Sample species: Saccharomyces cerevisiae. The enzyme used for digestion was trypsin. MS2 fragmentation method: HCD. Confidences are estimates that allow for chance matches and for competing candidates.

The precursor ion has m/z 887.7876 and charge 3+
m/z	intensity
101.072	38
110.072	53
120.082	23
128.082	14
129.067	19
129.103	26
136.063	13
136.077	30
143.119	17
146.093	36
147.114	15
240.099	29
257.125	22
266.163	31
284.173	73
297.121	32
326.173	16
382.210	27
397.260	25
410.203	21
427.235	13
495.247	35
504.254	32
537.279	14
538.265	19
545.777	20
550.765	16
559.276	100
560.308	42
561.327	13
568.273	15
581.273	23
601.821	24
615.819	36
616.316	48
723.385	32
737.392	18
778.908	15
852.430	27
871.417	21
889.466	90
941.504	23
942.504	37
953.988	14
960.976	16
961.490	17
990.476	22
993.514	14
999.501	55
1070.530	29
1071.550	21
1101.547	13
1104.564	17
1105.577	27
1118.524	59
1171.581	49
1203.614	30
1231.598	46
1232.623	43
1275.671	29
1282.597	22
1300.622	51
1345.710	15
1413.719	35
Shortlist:
* QQGLQLSHDQIIETAFEYYIHK (prob. 0.99)
Monoisotopic mass: 2660.3235 Da
Precursor mass error: +6.6 ppm
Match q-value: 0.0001
From protein: Hexaprenyl pyrophosphate synthase, mitochondrial (COQ1, P18900)
Stretches of unproven order: G3-L4, Q5-S7, H8-D9
Explained peaks: 559.276 [b10-H2O++]; 284.173 [y2]; 1118.524 [b10-NH3]; 999.501 [y7]; 110.072 [Imm-H]; 1300.622 [y10]; 1171.581 [y9]; 616.316 [b11-NH3++]; 1231.598 [b11-NH3]; 101.072 [a1]; 615.819 [b11-H2O++]; 495.247 [b9-H2O++]; 1413.719 [y11]; 297.121 [b3-NH3]; 723.385 [y5]; 504.254 [b9++]; 266.163 [y2-H2O]; 136.077 [Imm-Y]; 1070.530 [y8]; 240.099 [b2-NH3]; 852.430 [y6]; 129.103 [y1-H2O]; 397.260 [y3]; 120.082 [Imm-F]; 257.125 [b2]; 1282.597 [y10-H2O]; 990.476 [b9-NH3]; 410.203 [b4-NH3]; 538.265 [b5-NH3]; 737.392 [b7-H2O]; 961.490 [b17-NH3++]; 960.976 [b17-H2O++]; 568.273 [b10++]; 147.114 [y1]; 537.279 [b5-H2O]; 953.988 [y15++]; 427.235 [b4]